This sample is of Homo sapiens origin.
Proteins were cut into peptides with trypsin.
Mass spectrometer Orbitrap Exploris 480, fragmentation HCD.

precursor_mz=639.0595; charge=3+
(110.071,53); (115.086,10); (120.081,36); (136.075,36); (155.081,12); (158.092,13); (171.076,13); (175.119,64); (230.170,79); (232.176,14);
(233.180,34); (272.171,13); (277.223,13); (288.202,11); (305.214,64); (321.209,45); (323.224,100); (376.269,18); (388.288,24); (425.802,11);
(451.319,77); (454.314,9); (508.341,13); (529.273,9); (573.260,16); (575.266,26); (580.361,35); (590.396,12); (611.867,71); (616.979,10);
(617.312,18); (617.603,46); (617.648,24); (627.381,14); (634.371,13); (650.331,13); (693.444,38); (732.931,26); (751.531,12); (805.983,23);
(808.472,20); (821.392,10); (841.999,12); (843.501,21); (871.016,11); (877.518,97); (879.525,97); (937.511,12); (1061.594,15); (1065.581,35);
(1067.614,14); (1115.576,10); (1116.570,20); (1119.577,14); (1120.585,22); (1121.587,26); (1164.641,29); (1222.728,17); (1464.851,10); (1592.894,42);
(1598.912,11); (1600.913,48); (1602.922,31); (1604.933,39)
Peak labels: 451.32: y(1)+; 580.36: y(2)+; 693.44: y(3)+; 808.47: y(4)+; 937.51: y(5)+; 1065.58: y(6)+; 425.80: b(2)++; 1222.73: b(5)+; 611.87: b(5)++; 1464.85: b(7)+; 732.93: b(7)++; 305.21: cleaved tag
Likeliest peptide: (+304.21)-K(+304.21)LQEDLQ(+0.98)K(+304.21) 99%
PTMs: a TMTpro tag on the N-terminus, a TMTpro tag on K1, deamidation on Q7 and a TMTpro tag on K8
Chemical formula: C67[13C]21H150N14[15N]6O25
Theoretical neutral mass: 1914.1608 Da
Share of listed intensity explained: 23%
Backbone bonds with an ion: 6 of 7
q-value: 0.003
Order not fixed by the main ion series: K1-L2